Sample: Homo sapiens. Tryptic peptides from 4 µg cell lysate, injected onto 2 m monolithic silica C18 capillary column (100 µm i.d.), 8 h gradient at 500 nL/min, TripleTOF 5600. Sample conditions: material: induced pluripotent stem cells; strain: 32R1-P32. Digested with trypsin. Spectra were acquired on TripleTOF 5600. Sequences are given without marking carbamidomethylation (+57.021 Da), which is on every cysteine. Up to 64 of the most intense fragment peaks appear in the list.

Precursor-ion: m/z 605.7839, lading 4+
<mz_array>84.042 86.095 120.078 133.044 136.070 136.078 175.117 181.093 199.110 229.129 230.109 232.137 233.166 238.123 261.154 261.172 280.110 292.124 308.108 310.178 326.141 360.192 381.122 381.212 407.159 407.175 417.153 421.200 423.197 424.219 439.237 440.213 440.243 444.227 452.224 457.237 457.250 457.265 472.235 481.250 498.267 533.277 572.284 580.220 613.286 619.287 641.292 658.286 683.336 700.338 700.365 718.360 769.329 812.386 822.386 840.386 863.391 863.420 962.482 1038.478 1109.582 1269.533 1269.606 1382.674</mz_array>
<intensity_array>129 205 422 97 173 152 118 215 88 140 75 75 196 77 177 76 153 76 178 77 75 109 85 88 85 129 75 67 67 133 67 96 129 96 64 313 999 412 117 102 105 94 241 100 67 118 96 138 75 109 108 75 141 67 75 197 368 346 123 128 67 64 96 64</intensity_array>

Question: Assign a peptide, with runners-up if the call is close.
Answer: FLYGCQAPTICFVYQDPQGR (secure)

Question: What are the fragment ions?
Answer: 457.25 (y4), 863.39 (y7), 572.28 (y5), 86.10 (immonium L/I), 840.39 (b7), 233.17 (a2), 136.08 (immonium Y), 769.33 (b6), 229.13 (y4++), 424.22 (b3), 407.18 (int CFV), 1038.48 (b9), 962.48 (y8), 175.12 (y1), 619.29 (int PTICF), 360.19 (y3), 700.34 (y6), 481.25 (b4), 133.04 (immonium C(cam)), 381.12 (int YGC), 407.16 (int YQD), 232.14 (y2), 417.15 (int GCQA), 718.36 (int PTICFV), 423.20 (y7-H2O++), 1382.67 (y11)

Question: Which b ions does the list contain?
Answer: b3, b4, b6, b7 and b9.

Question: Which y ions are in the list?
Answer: y1, y2, y3, y4, y5, y6, y7, y8 and y11.

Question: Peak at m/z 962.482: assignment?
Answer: m/z 962.482 is y8: the last 8 residues (VYQDPQGR), charge 1+.

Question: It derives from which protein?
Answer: DNA damage-binding protein 1 (DDB1, Q16531), residues 169 to 188.